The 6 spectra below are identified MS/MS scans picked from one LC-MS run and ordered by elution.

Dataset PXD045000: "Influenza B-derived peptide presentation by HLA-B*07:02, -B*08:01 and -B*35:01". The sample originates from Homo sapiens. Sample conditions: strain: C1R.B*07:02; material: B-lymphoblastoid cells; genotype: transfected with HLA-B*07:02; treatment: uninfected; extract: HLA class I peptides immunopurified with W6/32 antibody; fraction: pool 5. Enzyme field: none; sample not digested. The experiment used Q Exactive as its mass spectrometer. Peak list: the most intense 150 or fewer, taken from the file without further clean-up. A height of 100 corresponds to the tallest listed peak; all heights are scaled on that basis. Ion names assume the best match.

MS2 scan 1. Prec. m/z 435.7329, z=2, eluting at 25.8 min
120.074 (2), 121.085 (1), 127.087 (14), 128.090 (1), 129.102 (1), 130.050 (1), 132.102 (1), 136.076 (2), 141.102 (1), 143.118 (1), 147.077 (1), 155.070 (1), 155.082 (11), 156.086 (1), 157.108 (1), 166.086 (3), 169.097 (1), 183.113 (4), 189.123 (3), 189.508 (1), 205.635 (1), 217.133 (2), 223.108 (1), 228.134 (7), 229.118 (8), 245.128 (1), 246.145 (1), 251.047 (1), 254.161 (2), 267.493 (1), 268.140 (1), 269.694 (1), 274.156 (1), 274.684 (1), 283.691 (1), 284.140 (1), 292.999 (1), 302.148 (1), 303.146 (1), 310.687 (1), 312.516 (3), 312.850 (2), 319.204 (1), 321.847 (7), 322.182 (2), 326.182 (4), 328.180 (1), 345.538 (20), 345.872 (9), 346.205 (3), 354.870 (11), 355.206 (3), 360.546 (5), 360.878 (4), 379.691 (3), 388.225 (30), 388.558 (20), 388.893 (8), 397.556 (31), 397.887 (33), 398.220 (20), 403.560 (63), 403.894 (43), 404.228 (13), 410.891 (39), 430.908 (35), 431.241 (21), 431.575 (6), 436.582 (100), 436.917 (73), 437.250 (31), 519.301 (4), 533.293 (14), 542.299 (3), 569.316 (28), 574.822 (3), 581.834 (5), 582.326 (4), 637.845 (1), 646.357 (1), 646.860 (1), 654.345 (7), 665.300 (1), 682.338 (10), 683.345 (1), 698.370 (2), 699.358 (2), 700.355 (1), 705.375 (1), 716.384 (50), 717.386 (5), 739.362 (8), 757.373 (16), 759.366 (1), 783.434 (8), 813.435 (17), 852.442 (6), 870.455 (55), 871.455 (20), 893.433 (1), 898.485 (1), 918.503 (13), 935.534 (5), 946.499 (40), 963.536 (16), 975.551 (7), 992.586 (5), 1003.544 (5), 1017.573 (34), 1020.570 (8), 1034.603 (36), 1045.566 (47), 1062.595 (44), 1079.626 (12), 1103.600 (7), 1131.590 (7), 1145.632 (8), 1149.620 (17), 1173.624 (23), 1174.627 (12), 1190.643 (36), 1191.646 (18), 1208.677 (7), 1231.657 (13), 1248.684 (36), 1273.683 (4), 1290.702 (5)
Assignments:
132.102  y1 +L
189.123  y2 +G
326.182  y3 +H
569.316  y5 +SR
716.384  y6 +F
813.435  y7 +P
155.082  b2 +GP
302.148  b3 +F
682.338  b6 +SRH
739.362  b7 +G
698.370  y6-H2O
699.358  y6-NH3
398.220  y7-H2O^2
284.140  b3-H2O
127.087  a2
274.156  a3
654.345  a6
870.455  precursor
128.090  a2 isotope
156.086  b2 isotope
683.345  b6 isotope
717.386  y6 isotope
871.455  precursor isotope
ID: GPFSRHGL, probability 90%

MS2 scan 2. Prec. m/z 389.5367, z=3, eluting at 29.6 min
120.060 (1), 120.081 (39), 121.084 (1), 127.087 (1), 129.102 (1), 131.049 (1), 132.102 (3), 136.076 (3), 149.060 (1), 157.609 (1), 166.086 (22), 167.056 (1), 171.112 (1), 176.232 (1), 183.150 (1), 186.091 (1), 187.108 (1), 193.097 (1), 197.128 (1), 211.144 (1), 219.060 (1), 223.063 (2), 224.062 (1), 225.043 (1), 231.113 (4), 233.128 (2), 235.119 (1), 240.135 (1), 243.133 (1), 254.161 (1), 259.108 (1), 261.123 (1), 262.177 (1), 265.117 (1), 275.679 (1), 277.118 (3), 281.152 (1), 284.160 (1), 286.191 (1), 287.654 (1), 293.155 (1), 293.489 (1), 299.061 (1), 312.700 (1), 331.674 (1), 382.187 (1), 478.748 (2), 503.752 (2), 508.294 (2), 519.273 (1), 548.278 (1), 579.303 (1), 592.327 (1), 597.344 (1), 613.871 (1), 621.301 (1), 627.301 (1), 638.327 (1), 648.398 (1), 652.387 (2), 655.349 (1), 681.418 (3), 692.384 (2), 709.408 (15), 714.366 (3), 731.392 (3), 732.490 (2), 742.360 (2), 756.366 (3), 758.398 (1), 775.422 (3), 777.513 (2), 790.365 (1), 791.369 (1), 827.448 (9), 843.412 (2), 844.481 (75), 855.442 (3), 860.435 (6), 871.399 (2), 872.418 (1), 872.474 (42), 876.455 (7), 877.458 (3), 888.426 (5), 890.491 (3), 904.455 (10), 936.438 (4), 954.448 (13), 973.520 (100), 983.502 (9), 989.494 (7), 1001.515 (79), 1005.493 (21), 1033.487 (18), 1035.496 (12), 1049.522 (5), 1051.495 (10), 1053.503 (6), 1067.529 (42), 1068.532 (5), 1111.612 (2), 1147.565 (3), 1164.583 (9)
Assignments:
166.086  y1 +F
1053.503  y8
211.144  b2 +LP
262.177  b4^2 +RR
652.387  b5 +E
709.408  b6 +G
872.474  b7 +Y
1001.515  b8 +E
277.118  y2-H2O
1035.496  y8-H2O
692.384  b6-NH3
855.442  b7-NH3
983.502  b8-H2O
183.150  a2
681.418  a6
844.481  a7
973.520  a8
120.081  imm(F)
136.076  imm(Y)
121.084  imm(F) isotope
ID: LPRREGYEF, probability 99%

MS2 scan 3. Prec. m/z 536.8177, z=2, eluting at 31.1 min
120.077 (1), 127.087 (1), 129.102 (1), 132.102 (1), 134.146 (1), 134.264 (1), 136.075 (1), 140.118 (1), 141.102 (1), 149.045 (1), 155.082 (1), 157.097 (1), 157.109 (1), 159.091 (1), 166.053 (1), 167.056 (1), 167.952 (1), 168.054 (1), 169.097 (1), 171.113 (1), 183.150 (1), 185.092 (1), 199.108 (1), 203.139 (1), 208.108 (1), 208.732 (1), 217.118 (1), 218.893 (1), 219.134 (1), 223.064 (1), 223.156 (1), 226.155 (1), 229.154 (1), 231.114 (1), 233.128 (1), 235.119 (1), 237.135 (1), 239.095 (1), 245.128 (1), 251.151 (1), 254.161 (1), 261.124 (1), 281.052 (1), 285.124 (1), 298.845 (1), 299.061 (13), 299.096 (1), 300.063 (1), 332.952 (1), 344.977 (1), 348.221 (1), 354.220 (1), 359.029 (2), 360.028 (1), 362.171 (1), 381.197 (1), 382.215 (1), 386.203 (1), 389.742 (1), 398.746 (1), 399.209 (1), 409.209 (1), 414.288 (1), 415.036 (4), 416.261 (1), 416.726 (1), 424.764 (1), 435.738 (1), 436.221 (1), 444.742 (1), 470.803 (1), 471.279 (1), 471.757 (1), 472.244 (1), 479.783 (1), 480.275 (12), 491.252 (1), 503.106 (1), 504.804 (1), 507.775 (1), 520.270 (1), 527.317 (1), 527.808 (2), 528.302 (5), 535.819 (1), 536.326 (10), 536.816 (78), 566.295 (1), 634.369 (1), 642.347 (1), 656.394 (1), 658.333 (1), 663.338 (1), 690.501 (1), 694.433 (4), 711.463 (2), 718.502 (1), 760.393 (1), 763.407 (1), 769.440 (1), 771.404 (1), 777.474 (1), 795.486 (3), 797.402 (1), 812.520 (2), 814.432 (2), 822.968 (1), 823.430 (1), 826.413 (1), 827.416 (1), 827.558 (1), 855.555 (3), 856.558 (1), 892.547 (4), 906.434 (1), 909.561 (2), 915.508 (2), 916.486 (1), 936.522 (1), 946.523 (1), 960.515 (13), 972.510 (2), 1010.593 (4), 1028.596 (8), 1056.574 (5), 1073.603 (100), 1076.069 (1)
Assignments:
132.102  y1 +L
203.139  y2 +A
711.463  y6
812.520  y7 +T
909.561  y8 +P
261.124  b2 +YP
362.171  b3 +T
471.279  b8^2
694.433  y6-NH3
795.486  y7-NH3
892.547  y8-NH3
233.128  a2
527.808  precursor-H2O^2
528.302  precursor-NH3^2
536.816  precursor^2
136.075  imm(Y)
ID: YPTPRVRAL, probability 90%

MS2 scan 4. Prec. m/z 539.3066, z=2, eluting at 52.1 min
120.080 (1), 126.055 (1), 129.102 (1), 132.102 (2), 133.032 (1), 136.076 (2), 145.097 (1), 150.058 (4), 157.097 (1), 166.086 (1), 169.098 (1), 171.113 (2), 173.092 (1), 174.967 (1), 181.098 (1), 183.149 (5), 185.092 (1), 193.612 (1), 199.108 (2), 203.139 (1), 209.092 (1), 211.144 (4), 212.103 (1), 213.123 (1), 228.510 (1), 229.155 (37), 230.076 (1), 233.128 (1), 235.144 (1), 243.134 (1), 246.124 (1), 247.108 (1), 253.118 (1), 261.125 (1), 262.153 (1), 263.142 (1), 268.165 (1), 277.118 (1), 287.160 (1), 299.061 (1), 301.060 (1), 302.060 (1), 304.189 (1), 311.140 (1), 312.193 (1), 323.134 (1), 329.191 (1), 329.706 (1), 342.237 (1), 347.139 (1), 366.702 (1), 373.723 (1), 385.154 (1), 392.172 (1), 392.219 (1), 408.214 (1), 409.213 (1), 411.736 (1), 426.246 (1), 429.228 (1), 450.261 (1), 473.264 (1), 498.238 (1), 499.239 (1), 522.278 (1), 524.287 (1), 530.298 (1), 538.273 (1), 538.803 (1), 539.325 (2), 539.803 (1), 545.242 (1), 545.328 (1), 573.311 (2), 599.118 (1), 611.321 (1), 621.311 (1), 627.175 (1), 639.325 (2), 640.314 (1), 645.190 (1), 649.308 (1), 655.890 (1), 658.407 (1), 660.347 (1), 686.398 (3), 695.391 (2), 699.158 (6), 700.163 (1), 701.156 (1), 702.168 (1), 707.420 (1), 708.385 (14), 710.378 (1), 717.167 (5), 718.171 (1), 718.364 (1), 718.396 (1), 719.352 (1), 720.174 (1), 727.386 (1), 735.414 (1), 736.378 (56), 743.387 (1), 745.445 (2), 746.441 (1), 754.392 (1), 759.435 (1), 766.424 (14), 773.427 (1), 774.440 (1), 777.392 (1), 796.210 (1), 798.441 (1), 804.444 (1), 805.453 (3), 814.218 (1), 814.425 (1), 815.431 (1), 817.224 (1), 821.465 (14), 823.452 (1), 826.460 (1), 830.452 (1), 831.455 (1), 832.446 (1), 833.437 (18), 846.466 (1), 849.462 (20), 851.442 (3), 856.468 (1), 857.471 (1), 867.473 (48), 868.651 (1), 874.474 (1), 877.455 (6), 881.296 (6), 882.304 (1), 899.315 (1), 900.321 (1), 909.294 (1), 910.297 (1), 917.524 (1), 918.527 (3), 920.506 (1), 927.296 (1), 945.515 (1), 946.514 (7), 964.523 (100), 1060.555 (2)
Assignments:
132.102  y1 +L
229.155  y2 +P
392.219  y3 +Y
695.391  y5 +RF
766.424  y6 +A
867.473  y7 +T
964.523  y8 +P
211.144  b2 +IP
312.193  b3 +T
686.398  b6 +ARF
849.462  b7 +Y
946.514  b8 +P
183.149  a2
658.407  a6
821.465  a7
530.298  precursor-H2O^2
145.097  internal TA-CO
171.113  internal PT-CO
173.092  internal TA
181.098  internal PT-H2O
199.108  internal PT
233.128  internal YP-CO
261.125  internal YP
311.140  internal FY
329.191  internal TAR
426.246  internal PTAR
538.273  internal ARFY
573.311  internal PTARF
736.378  internal PTARFY
120.080  imm(F)
136.076  imm(Y)
ID: IPTARFYPL, probability 99%

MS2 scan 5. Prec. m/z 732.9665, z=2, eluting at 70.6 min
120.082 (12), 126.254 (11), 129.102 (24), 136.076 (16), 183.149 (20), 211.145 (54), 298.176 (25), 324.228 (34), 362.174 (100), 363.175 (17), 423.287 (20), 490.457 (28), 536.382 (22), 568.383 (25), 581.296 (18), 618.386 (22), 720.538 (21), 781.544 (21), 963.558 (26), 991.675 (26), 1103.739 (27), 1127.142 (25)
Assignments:
362.174  y3 +PM[+15.9949]V
211.145  b2 +IP
324.228  b3 +I
536.382  b5 +LV
298.176  y3-CH4SO
183.149  a2
363.175  y3 isotope
ID: IPILVINKVLPM[+15.9949]V, probability 90%

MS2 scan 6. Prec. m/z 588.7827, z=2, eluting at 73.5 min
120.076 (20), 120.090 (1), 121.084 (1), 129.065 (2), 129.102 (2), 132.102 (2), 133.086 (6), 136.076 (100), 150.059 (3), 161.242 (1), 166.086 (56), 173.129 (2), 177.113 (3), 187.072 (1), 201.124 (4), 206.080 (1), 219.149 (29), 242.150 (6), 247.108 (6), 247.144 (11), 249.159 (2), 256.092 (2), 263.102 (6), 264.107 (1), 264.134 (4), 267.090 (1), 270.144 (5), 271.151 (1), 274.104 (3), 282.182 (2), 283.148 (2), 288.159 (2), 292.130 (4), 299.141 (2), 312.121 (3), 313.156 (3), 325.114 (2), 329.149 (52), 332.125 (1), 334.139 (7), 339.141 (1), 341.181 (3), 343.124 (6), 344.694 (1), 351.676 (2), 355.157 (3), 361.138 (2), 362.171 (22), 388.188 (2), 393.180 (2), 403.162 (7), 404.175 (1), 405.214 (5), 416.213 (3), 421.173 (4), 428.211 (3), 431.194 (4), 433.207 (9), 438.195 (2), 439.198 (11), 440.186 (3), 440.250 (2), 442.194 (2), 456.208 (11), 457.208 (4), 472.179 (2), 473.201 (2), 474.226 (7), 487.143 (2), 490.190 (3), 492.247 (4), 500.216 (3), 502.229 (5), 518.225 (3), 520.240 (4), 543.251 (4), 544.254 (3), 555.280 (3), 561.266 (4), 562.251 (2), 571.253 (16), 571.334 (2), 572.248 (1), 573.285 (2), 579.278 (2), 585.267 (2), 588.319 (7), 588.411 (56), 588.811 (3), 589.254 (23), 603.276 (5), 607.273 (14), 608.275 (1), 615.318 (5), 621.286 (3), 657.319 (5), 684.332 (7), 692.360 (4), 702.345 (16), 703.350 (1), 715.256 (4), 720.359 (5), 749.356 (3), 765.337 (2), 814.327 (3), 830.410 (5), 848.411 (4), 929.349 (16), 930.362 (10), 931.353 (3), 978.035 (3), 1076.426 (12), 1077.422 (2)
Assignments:
166.086  y1 +F
329.149  y2 +Y
657.319  y5 +SIQ
247.144  b2 +VF
362.171  b3 +D
433.207  b4 +A
520.240  b5 +S
607.273  b6 +S
720.359  b7 +I
848.411  b8 +Q
439.198  y3-H2O
440.186  y3-NH3
502.229  b5-H2O
702.345  b7-H2O
830.410  b8-H2O
219.149  a2
405.214  a4
492.247  a5
579.278  a6
692.360  a7
173.129  internal SI-CO
187.072  internal DA
201.124  internal SI
242.150  internal IQ
256.092  internal DAS-H2O
263.102  internal FD
264.134  internal QY-CO
274.104  internal DAS
292.130  internal QY
334.139  internal FDA
361.138  internal DASS
416.213  internal SSIQ
421.173  internal FDAS
136.076  imm(Y)
264.107  internal FD isotope
608.275  b6 isotope
703.350  b7-H2O isotope
ID: VFDASSIQYF, probability 99%